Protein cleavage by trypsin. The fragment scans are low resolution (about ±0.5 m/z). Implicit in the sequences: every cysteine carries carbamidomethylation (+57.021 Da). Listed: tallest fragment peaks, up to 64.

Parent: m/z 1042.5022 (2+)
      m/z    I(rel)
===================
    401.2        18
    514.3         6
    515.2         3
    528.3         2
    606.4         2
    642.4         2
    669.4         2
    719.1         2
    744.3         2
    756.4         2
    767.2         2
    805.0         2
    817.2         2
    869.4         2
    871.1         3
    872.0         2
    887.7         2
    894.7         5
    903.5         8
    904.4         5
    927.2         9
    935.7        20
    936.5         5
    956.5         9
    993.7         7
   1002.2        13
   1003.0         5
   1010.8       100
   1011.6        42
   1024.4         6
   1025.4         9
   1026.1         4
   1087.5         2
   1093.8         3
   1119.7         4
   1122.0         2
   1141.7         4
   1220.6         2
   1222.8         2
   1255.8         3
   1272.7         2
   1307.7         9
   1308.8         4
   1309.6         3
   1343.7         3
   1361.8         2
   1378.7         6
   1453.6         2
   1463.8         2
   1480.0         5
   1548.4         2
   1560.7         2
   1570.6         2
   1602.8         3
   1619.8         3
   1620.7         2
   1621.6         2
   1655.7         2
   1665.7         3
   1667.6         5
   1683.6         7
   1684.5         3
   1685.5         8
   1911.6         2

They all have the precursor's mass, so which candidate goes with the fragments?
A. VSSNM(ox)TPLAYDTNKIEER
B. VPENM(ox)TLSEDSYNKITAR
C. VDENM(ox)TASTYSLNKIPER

Answer: C

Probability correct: 0.99
What each peak is:
401.2	y3+
514.3	y4+
642.4	y5+
756.4	y6+
805.0	y14-H2O++
869.4	y7+
871.1	y15++
935.7	y16++
956.5	y8+
1119.7	y9+
1220.6	y10+
1307.7	y11+
1308.8	y11+ isotope
1378.7	y12+
1665.7	b15-H2O+